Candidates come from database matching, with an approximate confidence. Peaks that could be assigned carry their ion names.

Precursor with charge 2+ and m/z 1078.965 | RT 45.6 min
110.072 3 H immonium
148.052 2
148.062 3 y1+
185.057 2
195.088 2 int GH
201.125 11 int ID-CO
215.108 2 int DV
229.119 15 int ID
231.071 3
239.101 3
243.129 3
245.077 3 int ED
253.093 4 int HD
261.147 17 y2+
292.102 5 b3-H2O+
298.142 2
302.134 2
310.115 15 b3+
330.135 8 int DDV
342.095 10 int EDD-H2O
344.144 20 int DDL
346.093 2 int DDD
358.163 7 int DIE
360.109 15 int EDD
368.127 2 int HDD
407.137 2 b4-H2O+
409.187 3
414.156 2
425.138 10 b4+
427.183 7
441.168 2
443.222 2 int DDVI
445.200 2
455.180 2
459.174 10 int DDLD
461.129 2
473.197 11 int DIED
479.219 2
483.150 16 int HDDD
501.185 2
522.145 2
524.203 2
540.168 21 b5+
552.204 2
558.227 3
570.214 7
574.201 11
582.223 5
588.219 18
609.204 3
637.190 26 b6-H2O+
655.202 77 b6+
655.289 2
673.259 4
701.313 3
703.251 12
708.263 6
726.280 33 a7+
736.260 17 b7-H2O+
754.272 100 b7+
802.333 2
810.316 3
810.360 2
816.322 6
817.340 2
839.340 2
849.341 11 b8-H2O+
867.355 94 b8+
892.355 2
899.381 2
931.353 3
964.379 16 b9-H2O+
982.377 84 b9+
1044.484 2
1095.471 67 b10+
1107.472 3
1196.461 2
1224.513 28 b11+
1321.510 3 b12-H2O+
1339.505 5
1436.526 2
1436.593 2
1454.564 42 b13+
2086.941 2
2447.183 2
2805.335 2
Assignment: DGHDDDVIDIEDDLDDVIE
Chance of being right: 99%
Close rivals: none
Bond coverage: 12 of 18; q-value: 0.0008; Protein match: Calnexin (CANX, P27824); Position in protein: 22-40; Precursor neutral mass: 2155.915 Da; Order taken from the database: D1-H3, L14-V17

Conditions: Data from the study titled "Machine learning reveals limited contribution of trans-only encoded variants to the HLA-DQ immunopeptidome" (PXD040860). The sample is from Homo sapiens. Recorded for this sample: run type: fraction series; strain: IHW09063; material: HLA-homozygous B lymphoblastoid cells; medium: RPMI with 15% fetal bovine serum and sodium pyruvate; extract: HLA-DQ-bound peptides (SPVL3 antibody affinity eluate); fraction: RP-HPLC fraction 25. Proteolytic digestion was not part of the sample preparation. Instrument = TripleTOF 5600.